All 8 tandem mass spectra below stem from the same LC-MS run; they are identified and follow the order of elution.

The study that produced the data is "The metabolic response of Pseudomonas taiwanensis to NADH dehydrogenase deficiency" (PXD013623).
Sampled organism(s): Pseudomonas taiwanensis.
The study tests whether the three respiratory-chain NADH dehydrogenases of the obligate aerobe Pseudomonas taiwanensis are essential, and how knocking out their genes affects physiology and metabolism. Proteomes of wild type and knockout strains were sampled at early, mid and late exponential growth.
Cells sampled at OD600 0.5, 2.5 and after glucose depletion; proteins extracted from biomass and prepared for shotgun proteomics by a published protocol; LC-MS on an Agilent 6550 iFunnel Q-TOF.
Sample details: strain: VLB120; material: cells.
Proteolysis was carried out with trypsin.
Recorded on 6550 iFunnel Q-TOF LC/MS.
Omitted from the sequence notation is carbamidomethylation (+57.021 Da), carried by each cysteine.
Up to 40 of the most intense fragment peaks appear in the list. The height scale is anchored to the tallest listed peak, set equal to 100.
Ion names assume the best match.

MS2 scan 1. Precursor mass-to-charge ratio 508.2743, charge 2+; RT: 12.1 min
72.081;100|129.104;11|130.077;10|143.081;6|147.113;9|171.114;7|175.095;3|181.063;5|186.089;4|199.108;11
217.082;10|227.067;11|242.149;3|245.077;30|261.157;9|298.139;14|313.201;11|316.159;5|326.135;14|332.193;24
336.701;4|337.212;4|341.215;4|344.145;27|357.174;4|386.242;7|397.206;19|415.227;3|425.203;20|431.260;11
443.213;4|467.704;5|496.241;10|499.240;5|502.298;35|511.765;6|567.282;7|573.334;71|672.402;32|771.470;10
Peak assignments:
m/z 147.113: y1
m/z 261.157: y2
m/z 332.193: y3
m/z 431.260: y4
m/z 502.298: y5
m/z 573.334: y6
m/z 672.402: y7
m/z 336.701: y7²⁺
m/z 771.470: y8
m/z 386.242: y8²⁺
m/z 245.077: b2
m/z 344.145: b3
m/z 443.213: b4
m/z 129.104: y1-H2O
m/z 227.067: b2-H2O
m/z 326.135: b3-H2O
m/z 425.203: b4-H2O
m/z 496.241: b5-H2O
m/z 567.282: b6-H2O
m/z 217.082: a2
m/z 143.081: internal AA
m/z 171.114: internal VA
m/z 186.089: internal AN
m/z 242.149: internal VAA
m/z 341.215: internal VVAA
m/z 72.081: immonium V
Putative IDs: {"EDVVAAVANK": "confident, 99%"}
Modified residues: none
Calculated monoisotopic mass: 1014.5346 Da
Precursor mass error: -0.5 ppm
Neutral mass: 1014.534 Da

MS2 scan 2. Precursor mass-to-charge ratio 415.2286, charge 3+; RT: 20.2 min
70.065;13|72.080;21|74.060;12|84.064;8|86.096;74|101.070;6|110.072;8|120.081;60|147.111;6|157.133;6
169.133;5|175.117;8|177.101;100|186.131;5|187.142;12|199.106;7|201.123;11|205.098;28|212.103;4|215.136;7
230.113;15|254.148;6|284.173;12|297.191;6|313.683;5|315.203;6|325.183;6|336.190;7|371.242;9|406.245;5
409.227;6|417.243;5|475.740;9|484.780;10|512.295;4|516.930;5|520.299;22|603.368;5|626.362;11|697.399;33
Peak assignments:
m/z 147.111: y1
m/z 74.060: y1²⁺
m/z 284.173: y2
m/z 626.362: y6
m/z 313.683: y6²⁺
m/z 697.399: y7
m/z 484.780: y10²⁺
m/z 520.299: y11²⁺
m/z 205.098: b2
m/z 177.101: a2
m/z 409.227: parent-H2O³⁺
m/z 212.103: internal AGT-H2O
m/z 230.113: internal AGT
m/z 72.080: immonium V
m/z 86.096: immonium L/I
m/z 110.072: immonium H
m/z 120.081: immonium F
Putative IDs: {"GFAGTIASGVVHK": "confident, 99%"}
Modified residues: none
Calculated monoisotopic mass: 1242.6721 Da
Precursor mass error: -6.5 ppm
Neutral mass: 1242.664 Da

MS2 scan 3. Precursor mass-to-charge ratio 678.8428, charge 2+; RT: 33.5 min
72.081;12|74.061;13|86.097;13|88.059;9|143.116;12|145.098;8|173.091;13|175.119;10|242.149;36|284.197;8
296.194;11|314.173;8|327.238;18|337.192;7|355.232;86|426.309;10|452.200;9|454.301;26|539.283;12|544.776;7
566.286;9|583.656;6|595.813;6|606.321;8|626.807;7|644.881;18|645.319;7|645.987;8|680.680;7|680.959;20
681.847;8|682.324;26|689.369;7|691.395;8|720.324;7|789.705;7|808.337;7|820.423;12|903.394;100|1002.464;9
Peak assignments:
m/z 175.119: y1
m/z 903.394: y8
m/z 452.200: y8²⁺
m/z 1002.464: y9
m/z 242.149: b3
m/z 355.232: b4
m/z 454.301: b5
m/z 143.116: a2
m/z 327.238: a4
m/z 426.309: a5
m/z 284.197: internal VAL
m/z 72.081: immonium V
m/z 86.097: immonium L/I
Putative IDs: {"AVALVPSGEWGDR": "probable, 90%"}
Modified residues: none
Calculated monoisotopic mass: 1355.6834 Da
Precursor mass error: -9.1 ppm
Neutral mass: 1355.671 Da

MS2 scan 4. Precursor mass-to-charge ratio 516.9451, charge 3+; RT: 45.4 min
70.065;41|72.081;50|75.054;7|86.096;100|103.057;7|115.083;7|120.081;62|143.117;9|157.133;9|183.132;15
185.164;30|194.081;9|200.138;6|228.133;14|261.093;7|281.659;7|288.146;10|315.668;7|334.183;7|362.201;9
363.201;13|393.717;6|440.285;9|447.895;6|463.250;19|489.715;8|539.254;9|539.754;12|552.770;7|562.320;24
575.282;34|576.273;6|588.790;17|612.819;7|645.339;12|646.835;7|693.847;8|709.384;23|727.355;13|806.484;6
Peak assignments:
m/z 362.201: y3
m/z 463.250: y4
m/z 562.320: y5
m/z 281.659: y5²⁺
m/z 709.384: y6
m/z 228.133: b2
m/z 440.285: b4
m/z 727.355: b7
m/z 200.138: a2
m/z 72.081: immonium V
m/z 86.096: immonium L/I
m/z 120.081: immonium F
Putative IDs: {"VQLVGDDLFVTNTK": "confident, 99%"}
Modified residues: none
Calculated monoisotopic mass: 1547.8195 Da
Precursor mass error: -3.9 ppm
Neutral mass: 1547.813 Da

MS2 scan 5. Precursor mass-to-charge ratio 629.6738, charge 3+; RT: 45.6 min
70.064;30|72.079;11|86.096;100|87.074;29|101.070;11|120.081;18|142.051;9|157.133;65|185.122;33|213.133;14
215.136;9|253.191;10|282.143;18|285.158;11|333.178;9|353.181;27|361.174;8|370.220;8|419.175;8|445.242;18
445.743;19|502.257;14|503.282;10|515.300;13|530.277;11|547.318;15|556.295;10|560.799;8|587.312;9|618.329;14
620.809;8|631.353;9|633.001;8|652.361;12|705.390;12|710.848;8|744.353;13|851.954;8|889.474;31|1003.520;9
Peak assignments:
m/z 547.318: y5
m/z 705.390: y7
m/z 889.474: y9
m/z 445.242: y9²⁺
m/z 1003.520: y10
m/z 502.257: y10²⁺
m/z 587.312: y12²⁺
m/z 851.954: y17²⁺
m/z 157.133: a2
m/z 285.158: internal GLN
m/z 70.064: immonium P
m/z 86.096: immonium L/I
m/z 445.743: y9²⁺ iso1
Putative IDs: {"AILTSDLGLNPSSAGTTIR": "probable, 90%"}
Modified residues: none
Calculated monoisotopic mass: 1886.0109 Da
Precursor mass error: -6.0 ppm
Neutral mass: 1886.000 Da

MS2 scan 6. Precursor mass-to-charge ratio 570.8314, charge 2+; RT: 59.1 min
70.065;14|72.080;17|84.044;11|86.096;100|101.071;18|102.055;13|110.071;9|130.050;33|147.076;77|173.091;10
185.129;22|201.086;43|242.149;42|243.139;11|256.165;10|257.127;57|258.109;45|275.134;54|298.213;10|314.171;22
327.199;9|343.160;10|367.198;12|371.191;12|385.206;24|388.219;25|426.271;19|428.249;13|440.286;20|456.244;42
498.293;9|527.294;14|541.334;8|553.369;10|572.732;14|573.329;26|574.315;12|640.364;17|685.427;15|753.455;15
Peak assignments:
m/z 147.076: y1
m/z 275.134: y2
m/z 388.219: y3
m/z 685.427: y6
m/z 201.086: b2
m/z 314.171: b3
m/z 385.206: b4
m/z 456.244: b5
m/z 640.364: b7
m/z 753.455: b8
m/z 130.050: y1-NH3
m/z 258.109: y2-NH3
m/z 371.191: y3-NH3
m/z 367.198: b4-H2O
m/z 173.091: a2
m/z 428.249: a5
m/z 185.129: internal LA
m/z 242.149: internal LQ
m/z 256.165: internal LAA
m/z 298.213: internal IAL
m/z 327.199: internal AAIA
m/z 426.271: internal ALLQ
m/z 84.044: immonium E-H2O
m/z 86.096: immonium L/I
m/z 101.071: immonium Q
m/z 102.055: immonium E
Putative IDs: {"AELAAIALLQQ": "confident, 99%"}
Modified residues: none
Calculated monoisotopic mass: 1139.6550 Da
Precursor mass error: -5.9 ppm
Neutral mass: 1139.648 Da

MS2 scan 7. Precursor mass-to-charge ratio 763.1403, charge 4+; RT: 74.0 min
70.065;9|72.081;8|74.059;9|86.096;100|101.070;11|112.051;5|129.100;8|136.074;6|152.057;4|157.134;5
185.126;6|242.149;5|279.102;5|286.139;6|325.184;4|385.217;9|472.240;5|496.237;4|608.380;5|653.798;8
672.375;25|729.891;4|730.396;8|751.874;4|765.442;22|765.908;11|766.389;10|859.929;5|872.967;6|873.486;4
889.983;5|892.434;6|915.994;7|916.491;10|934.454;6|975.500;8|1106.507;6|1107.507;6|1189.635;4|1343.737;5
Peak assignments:
m/z 74.059: y1²⁺
m/z 385.217: y3
m/z 1343.737: y12
m/z 672.375: y12²⁺
m/z 729.891: y13²⁺
m/z 915.994: y17²⁺
m/z 185.126: b2
m/z 472.240: b5
m/z 934.454: b9
m/z 1106.507: b11
m/z 325.184: b4-H2O
m/z 157.134: a2
m/z 242.149: internal ALG
m/z 286.139: internal LGD
m/z 70.065: immonium P
m/z 72.081: immonium V
m/z 86.096: immonium L/I
m/z 101.070: immonium Q
m/z 136.074: immonium Y
m/z 916.491: y17²⁺ iso1
m/z 1107.507: b11 iso1
Putative IDs: {"IATGEYDALGDISTLADPGVVQHLIDTHK": "probable, 90%"}
Modified residues: none
Calculated monoisotopic mass: 3048.5404 Da
Precursor mass error: -2.7 ppm
Neutral mass: 3048.532 Da

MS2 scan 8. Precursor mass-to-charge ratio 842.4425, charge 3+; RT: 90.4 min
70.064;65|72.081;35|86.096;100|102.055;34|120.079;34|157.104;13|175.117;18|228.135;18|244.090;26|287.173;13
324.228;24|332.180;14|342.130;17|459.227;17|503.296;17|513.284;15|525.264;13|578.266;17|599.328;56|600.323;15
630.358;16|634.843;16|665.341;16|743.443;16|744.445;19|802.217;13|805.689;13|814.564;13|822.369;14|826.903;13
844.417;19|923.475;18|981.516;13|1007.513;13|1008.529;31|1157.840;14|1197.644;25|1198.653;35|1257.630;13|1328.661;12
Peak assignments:
m/z 175.117: y1
m/z 630.358: y5
m/z 743.443: y6
m/z 1197.644: y10
m/z 599.328: y10²⁺
m/z 634.843: y11²⁺
m/z 923.475: y16²⁺
m/z 1007.513: y18²⁺
m/z 228.135: b2
m/z 981.516: b10
m/z 1257.630: b12
m/z 1328.661: b13
m/z 244.090: internal QD
m/z 342.130: internal PDE
m/z 578.266: internal PFGFE
m/z 70.064: immonium P
m/z 72.081: immonium V
m/z 86.096: immonium L/I
m/z 102.055: immonium E
m/z 120.079: immonium F
m/z 1198.653: y10 iso1
Putative IDs: {"LNIGNPAPFGFEAPDEILQDVIR": "probable, 90%"}
Modified residues: none
Calculated monoisotopic mass: 2524.2962 Da
Precursor mass error: +3.8 ppm
Neutral mass: 2524.306 Da